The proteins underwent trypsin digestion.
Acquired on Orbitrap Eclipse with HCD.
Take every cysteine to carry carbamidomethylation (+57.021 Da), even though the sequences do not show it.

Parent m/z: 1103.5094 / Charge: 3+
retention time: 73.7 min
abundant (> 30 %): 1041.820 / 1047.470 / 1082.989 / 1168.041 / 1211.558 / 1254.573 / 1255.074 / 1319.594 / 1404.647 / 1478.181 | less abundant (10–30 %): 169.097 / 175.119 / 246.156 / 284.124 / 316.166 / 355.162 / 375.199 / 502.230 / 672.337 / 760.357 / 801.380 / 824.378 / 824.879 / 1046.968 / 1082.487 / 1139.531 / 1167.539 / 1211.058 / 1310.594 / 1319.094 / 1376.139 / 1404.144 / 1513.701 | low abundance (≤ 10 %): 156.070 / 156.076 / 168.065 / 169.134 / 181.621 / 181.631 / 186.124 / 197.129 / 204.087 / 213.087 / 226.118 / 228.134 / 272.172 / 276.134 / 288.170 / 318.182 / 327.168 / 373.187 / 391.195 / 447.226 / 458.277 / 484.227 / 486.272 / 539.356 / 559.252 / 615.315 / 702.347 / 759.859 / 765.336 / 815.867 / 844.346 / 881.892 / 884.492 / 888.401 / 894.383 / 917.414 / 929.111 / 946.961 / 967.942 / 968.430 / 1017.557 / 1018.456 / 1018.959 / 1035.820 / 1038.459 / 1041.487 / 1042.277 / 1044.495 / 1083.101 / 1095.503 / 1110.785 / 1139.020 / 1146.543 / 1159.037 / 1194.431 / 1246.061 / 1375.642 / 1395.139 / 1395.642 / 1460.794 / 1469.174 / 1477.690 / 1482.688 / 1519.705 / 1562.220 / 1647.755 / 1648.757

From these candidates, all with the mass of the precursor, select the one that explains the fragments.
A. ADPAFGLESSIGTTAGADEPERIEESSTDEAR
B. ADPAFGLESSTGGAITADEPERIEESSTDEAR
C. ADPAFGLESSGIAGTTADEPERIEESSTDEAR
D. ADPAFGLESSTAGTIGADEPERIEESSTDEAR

The answer is C, ADPAFGLESSGIAGTTADEPERIEESSTDEAR.

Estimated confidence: very high
Assigned peaks: 169.097 -> int(PA) | 175.119 -> y1 | 213.087 -> int(DP) | 246.156 -> y2 | 276.134 -> int(AFG) | 284.124 -> b3 | 316.166 -> int(PAF) | 318.182 -> int(FGL) | 327.168 -> a4 | 355.162 -> b4 | 373.187 -> int(PAFG) | 375.199 -> y3 | 447.226 -> int(FGLE) | 486.272 -> int(PAFGL) | 502.230 -> b5 | 559.252 -> b6 | 615.315 -> int(PAFGLE) | 672.337 -> b7 | 759.859 -> y13 2+ | 765.336 -> y7 | 801.380 -> b8 | 815.867 -> y14-NH3 2+ | 824.378 -> y14 2+ | 824.879 -> y14 2+ isotope | 881.892 -> y15 2+ | 894.383 -> y8 | 917.414 -> y16 2+ | 967.942 -> y17 2+ | 1018.456 -> y18 2+ | 1018.959 -> y18 2+ isotope | 1038.459 -> y19-NH3 2+ | 1041.487 -> y30 3+ | 1046.968 -> y19 2+ | 1047.470 -> y19 2+ isotope | 1082.487 -> y20 2+ | 1082.989 -> y20 2+ isotope | 1139.020 -> y21 2+ | 1159.037 -> y22-NH3 2+ | 1167.539 -> y22 2+ | 1168.041 -> y22 2+ isotope | 1211.058 -> y23 2+ | 1246.061 -> y24-NH3 2+ | 1254.573 -> y24 2+ | 1255.074 -> y24 2+ isotope | 1319.094 -> y25 2+ | 1375.642 -> y26 2+ | 1395.139 -> y27-H2O 2+ | 1395.642 -> y27-NH3 2+ | 1404.144 -> y27 2+ | 1469.174 -> y28-NH3 2+ | 1477.690 -> y28 2+ | 1647.755 -> y14 | 1648.757 -> y14 isotope